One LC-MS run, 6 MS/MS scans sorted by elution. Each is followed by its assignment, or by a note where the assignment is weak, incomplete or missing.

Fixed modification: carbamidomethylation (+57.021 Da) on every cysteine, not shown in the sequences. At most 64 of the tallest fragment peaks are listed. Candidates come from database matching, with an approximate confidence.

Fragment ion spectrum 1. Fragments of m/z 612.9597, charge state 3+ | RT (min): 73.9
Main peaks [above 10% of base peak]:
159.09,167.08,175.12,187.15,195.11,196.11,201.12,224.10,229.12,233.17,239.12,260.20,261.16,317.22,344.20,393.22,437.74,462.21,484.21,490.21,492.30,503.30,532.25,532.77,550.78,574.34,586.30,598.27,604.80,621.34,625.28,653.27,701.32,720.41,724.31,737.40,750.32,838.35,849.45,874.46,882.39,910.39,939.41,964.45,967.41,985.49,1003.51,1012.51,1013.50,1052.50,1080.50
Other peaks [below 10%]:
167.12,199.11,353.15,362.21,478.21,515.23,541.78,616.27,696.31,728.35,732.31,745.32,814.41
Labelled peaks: 175.12 y1 +R, 393.22 y3 +FA, 492.30 y4 +V, 621.34 y5 +E, 720.41 y6 +V, 849.45 y7 +E, 239.12 b2 +HT, 515.23 b4 +EF, 616.27 b5 +T, 745.32 b6 +E, 598.27 b5-H2O
Best match: HTEFTENQEVEVFAR picked at isotope +1, high
PTMs: none | Calculated mass: 1834.8486 Da | Cleavages seen: 10 of 14 | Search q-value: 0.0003 | Stretches of unproven order: H1-T2, E3-F4, N7-Q8, F13-A14

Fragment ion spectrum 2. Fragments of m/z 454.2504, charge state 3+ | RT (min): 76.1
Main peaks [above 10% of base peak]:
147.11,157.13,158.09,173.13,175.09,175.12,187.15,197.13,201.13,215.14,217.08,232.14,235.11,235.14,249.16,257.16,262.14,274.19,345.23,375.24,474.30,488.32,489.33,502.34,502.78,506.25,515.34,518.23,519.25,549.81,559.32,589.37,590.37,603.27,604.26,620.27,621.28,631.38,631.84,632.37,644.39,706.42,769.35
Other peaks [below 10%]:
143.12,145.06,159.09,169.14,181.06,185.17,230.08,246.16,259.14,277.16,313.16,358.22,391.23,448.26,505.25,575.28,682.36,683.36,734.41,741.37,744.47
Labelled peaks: 175.12 y1 +R, 246.16 y2 +A, 345.23 y3 +V, 515.34 y5 +GL, 644.39 y6 +E, 603.27 b5, 158.09 y1-NH3, 575.28 a5
Best match: MSRPMLEGLVAR picked at isotope +1, moderate

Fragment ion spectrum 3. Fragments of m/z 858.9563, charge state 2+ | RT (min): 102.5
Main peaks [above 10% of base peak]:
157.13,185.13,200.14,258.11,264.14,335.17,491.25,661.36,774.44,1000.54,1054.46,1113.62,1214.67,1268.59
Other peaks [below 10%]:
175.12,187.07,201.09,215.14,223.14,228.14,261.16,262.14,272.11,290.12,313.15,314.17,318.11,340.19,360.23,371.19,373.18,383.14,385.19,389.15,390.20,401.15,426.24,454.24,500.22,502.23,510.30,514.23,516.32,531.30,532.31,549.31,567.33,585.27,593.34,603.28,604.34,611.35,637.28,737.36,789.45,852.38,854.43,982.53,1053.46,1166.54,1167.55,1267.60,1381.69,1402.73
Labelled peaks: 262.14 y2 +DK, 390.20 y3 +Q, 491.25 y4 +T, 604.34 y5 +L, 661.36 y6 +G, 774.44 y7 +L, 1000.54 y9 +PE, 1113.62 y10 +L, 1214.67 y11 +T, 1402.73 y13 +GM, 185.13 b2 +IA, 314.17 b3 +E, 371.19 b4 +G, 502.23 b5 +M, 603.28 b6 +T, 373.18 y3-NH3, 982.53 y9-H2O, 585.27 b6-H2O, 157.13 a2, 187.07 internal-EG, 201.09 internal-AE, 215.14 internal-TL, 258.11 internal-AEG, 272.11 internal-GMT-H2O, 290.12 internal-GMT, 318.11 internal-EGM, 340.19 internal-LPE, 389.15 internal-AEGM, 510.30 internal-PELGL, 611.35 internal-PELGLT
Best match: IAEGMTLPELGLTQDK picked at isotope +1, very high
PTMs: none | Calculated mass: 1714.8811 Da | Cleavages seen: 12 of 15 | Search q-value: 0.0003 | Stretches of unproven order: I1-A2, P8-E9, D15-K16

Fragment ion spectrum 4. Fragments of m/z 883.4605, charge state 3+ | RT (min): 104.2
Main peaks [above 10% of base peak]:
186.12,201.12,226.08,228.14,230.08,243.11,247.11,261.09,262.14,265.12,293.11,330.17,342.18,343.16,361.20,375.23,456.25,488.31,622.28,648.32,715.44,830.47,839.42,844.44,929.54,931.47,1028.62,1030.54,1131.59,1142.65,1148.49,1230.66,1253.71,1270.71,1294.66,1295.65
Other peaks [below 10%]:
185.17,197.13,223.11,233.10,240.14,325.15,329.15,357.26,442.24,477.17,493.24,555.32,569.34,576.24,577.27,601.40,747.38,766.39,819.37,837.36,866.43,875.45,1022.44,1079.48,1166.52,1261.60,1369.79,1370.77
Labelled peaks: 262.14 y2 +DK, 375.23 y3 +I, 488.31 y4 +I, 601.40 y5 +L, 715.44 y6 +N, 830.47 y7 +N[+0.9840], 929.54 y8 +V, 1028.62 y9 +V, 1142.65 y10 +N, 1270.71 y11 +Q, 1369.79 y12 +V, 201.12 b2 +SL, 330.17 b3 +E, 493.24 b4 +Y, 622.28 b5 +E, 837.36 b7 +SQ, 1022.44 b9 +GQ, 1079.48 b10 +G, 1166.52 b11 +S, 819.37 b7-H2O, 1148.49 b11-H2O, 1261.60 b12-H2O, 228.14 internal-VQ, 230.08 internal-N[+0.9840]N, 243.11 internal-QN, 265.12 internal-EY-CO, 293.11 internal-EY, 329.15 internal-VN[+0.9840]N, 342.18 internal-VQN, 343.16 internal-N[+0.9840]NL, 442.24 internal-VN[+0.9840]NL, 456.25 internal-N[+0.9840]NLI
Best match: SLEYESQGQGSIVQNVVN[+0.9840]NLIIDK, high
PTMs: deamidation on N18 | Calculated mass: 2647.3341 Da | Mass error: +9.7 ppm | Cleavages seen: 19 of 23 | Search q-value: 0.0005 | Stretches of unproven order: S1-L2, S6-Q7, G8-Q9, D23-K24

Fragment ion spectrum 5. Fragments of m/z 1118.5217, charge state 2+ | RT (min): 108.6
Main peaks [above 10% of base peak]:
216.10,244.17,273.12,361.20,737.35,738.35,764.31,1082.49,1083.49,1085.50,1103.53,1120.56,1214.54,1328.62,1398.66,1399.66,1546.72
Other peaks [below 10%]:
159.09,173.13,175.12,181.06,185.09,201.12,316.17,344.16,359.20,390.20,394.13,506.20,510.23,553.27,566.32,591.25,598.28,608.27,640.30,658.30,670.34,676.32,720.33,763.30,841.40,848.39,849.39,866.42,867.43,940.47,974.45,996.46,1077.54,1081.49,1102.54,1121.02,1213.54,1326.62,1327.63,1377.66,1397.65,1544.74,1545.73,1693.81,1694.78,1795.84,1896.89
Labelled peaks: 390.20 y3 +NEK, 553.27 y4 +Y, 640.30 y5 +S, 737.35 y6 +P, 1081.49 y9 +SEQ, 216.10 b2 +SQ, 273.12 b3 +G, 344.16 b4 +A, 720.33 y6-NH3, 848.39 y7-NH3, 316.17 a4
Best match: SQGATTFFALMSEQPSYNEK, high
PTMs: none | Calculated mass: 2235.0154 Da | Mass error: +6.0 ppm | Cleavages seen: 8 of 19 | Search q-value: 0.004 | Protein match: Egg-specific protein (693022, Q17219) | Stretches of unproven order: S1-Q2, T5-M11, S12-Q14, N18-K20

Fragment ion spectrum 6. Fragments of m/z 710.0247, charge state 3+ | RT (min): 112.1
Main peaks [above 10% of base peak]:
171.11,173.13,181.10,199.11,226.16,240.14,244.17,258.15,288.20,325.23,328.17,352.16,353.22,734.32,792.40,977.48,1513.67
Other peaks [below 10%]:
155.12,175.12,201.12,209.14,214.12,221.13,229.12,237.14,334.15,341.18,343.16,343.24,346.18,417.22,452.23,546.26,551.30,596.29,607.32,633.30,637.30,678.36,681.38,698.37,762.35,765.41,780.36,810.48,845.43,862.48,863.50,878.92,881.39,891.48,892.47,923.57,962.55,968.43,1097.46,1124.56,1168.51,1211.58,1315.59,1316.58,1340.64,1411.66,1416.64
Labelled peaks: 244.17 y2 +PK, 637.30 y5 +FMD, 765.41 y6 +K, 977.48 y8 +PD, 1124.56 y9 +F, 1211.58 y10 +S, 1340.64 y11 +E, 1411.66 y12 +A, 878.92 y15 2+ +PTF, 171.11 b2 +GL, 258.15 b3 +S, 226.16 y2-H2O, 341.18 y3-H2O, 240.14 b3-H2O, 353.22 b4-H2O, 173.13 internal-LS-CO, 181.10 internal-PT-H2O, 199.11 internal-PT, 201.12 internal-LS, 328.17 internal-PTF-H2O, 346.18 internal-PTF, 546.26 internal-PTFAE, 734.32 internal-PDKFMD
Best match: GLSIPTFAESFPDKFMDPK picked at isotope +1, very high
PTMs: none | Calculated mass: 2126.0394 Da | Cleavages seen: 11 of 18 | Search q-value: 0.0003 | Stretches of unproven order: G1-L2, P5-F7, P12-D13, F15-D17, P18-K19

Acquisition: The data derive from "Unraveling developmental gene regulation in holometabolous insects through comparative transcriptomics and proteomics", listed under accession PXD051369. Sample organism: Bombyx mori. For digestion, trypsin was used. Fragmentation: HCD; instrument: Orbitrap Exploris 480.